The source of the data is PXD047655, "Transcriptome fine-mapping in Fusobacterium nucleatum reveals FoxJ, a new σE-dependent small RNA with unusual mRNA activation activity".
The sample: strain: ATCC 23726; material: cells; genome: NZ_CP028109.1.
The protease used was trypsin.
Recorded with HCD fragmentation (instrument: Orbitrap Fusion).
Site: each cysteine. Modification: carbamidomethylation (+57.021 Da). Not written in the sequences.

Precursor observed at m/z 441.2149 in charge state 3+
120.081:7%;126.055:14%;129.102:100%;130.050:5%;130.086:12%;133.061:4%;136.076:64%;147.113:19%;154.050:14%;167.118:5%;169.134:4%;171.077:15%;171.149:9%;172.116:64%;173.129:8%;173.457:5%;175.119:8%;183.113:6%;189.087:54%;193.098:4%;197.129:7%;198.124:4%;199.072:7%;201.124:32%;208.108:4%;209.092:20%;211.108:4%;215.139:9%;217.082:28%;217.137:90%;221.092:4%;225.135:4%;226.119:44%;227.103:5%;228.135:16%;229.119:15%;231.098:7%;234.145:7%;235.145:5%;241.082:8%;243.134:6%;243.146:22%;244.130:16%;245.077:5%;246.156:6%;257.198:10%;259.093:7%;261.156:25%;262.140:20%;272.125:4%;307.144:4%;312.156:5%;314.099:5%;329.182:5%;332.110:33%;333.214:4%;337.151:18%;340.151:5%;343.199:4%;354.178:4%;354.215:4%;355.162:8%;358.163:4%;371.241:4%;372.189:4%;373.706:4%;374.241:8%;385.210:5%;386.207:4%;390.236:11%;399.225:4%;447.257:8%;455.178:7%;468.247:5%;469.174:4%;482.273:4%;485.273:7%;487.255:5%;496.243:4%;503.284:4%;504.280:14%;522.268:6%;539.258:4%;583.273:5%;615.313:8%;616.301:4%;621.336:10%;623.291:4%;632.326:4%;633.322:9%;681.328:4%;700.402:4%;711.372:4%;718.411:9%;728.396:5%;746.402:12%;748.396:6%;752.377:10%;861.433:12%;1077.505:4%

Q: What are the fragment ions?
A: 262.14 -> y2 +KD | 390.24 -> y3 +K | 504.28 -> y4 +N | 633.32 -> y5 +E | 746.40 -> y6 +L | 373.71 -> y6++ | 861.43 -> y7 +D | 1077.51 -> y9 +SE | 539.26 -> y9++ | 244.13 -> y2-H2O | 487.26 -> y4-NH3 | 615.31 -> y5-H2O | 616.30 -> y5-NH3 | 728.40 -> y6-H2O | 217.14 -> a2

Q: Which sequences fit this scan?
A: {"MISEDLENKKD": "99%"}